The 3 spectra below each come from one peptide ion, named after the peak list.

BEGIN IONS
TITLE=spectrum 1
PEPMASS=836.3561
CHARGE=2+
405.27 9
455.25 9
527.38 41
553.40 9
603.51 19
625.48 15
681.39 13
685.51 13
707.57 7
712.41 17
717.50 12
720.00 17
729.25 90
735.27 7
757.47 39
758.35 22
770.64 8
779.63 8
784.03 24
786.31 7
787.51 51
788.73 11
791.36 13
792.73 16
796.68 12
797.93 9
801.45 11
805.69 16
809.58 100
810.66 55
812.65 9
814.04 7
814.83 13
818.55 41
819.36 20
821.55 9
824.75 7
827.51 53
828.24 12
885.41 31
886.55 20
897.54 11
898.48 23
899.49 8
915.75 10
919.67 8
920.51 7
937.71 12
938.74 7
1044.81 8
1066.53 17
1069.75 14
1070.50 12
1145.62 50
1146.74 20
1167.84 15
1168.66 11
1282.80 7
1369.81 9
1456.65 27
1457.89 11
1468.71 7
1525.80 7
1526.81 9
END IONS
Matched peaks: 405.27 (y5+), 603.51 (y7+), 787.51 (y9+), 915.75 (y10+), 1044.81 (y11+), 1145.62 (y12+), 1282.80 (y13+), 1369.81 (y14+), 685.51 (y14++), 1456.65 (y15+), 729.25 (y15++), 527.38 (b5+), 757.47 (b7+), 885.41 (b8+), 1468.71 (b15+), 1525.80 (b16+), 897.54 (y10-H2O+), 898.48 (y10-NH3+), 827.51 (precursor-H2O++), 758.35 (b7+ 13C), 886.55 (b8+ 13C), 899.49 (y10-NH3+ 13C), 1146.74 (y12+ 13C)
Leading candidate: SQSSDTEQPSPTSGGGK and a sodium ion in place of a proton (+21.982 Da), position not fixed by the fragments [fairly high, 90%]
Precursor neutral mass: 1670.698 Da

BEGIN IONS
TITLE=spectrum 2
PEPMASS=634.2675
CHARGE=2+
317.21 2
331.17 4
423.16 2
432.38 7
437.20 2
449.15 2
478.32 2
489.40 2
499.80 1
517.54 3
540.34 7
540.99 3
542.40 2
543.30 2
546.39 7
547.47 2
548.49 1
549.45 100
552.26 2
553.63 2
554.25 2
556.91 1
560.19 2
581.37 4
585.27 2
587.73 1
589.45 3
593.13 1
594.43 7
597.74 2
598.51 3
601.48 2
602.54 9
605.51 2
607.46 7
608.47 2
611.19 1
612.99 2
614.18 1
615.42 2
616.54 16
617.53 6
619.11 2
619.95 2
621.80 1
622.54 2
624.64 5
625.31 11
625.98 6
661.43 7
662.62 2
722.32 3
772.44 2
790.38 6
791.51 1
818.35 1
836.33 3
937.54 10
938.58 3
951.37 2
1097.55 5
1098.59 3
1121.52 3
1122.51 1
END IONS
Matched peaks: 317.21 (y3+), 432.38 (y4+), 546.39 (y6+), 661.43 (y7+), 790.38 (y8+), 937.54 (y9+), 1097.55 (y10+), 549.45 (y10++), 478.32 (b4+), 722.32 (b6+), 836.33 (b8+), 951.37 (b9+), 1121.52 (b11+), 772.44 (y8-H2O+), 589.45 (b5-H2O+), 625.31 (precursor-H2O++), 547.47 (y6+ 13C), 662.62 (y7+ 13C), 791.51 (y8+ 13C), 938.58 (y9+ 13C), 1098.59 (y10+ 13C), 1122.51 (b11+ 13C)
Leading candidate: GIC(+57.02)M(+15.99)EDGGN(+0.98)GIK [high, 99%]
Chemical formula: C49H82N14O21S2
Calculated mass: 1266.5220 Da
Precursor neutral mass: 1266.520 Da

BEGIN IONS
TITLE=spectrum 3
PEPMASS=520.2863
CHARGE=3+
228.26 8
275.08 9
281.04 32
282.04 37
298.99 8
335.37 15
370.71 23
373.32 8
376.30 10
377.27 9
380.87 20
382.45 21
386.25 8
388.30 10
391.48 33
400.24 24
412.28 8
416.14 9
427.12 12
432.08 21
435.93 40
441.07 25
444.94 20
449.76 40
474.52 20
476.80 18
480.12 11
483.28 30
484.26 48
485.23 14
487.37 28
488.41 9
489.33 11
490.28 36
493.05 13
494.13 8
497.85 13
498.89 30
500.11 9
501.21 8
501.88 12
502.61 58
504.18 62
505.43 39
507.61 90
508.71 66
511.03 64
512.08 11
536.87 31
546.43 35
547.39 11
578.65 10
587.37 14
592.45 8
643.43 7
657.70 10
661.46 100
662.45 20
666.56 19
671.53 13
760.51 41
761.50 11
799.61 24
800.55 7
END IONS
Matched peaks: 376.30 (y4+), 489.33 (y5+), 546.43 (y6+), 661.46 (y7+), 760.51 (y8+), 380.87 (y8++), 444.94 (y9++), 536.87 (y11++), 587.37 (y12++), 666.56 (y14++), 228.26 (b2+), 386.25 (b4+), 487.37 (b5+), 799.61 (b8+), 400.24 (b8++), 449.76 (b9++), 507.61 (b10++), 592.45 (b12++), 671.53 (b7+ or b14++), 547.39 (y6+ 13C), 662.45 (y7+ 13C), 761.50 (y8+ 13C), 800.55 (b8+ 13C)
Leading candidate: VKASTPSQVN(+0.98)GITGAK [high, 98%]
Chemical formula: C66H115N19O24
Calculated mass: 1557.8362 Da
Precursor neutral mass: 1557.837 Da

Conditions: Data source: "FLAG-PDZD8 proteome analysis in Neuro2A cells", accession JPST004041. Biological source: Mus musculus. Proteins were subjected to digestion with trypsin. Instrument used: LTQ Orbitrap. Fragment masses are of low resolution, good to about 0.5 m/z.